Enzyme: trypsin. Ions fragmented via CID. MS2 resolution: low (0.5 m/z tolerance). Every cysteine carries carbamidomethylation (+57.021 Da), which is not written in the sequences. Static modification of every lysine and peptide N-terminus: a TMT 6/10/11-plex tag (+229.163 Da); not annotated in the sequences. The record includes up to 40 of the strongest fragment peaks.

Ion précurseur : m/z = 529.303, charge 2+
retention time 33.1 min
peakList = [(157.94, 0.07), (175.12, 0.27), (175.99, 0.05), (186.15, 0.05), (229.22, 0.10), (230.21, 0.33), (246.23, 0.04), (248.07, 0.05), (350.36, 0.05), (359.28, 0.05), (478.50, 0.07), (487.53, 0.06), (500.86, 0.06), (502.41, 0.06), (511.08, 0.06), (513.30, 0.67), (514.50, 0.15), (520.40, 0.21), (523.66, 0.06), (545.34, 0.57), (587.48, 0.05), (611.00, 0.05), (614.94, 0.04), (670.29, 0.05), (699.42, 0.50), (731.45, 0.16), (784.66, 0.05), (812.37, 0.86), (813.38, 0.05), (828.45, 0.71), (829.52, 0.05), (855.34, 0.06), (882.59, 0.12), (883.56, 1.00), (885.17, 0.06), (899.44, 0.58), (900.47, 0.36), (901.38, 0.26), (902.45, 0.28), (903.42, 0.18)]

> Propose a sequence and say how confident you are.
1. PGEWLAR (99%)

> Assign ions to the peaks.
b(6) 883.56
b(5) 812.37
b(3) 513.30
y(4) 545.34
b(4) 699.42
y(1) 175.12
precursor-H2O²⁺ 520.40
y(6) 731.45
y(2)-NH3 229.22
y(3) 359.28
b(5) M+1 813.38
y(2) 246.23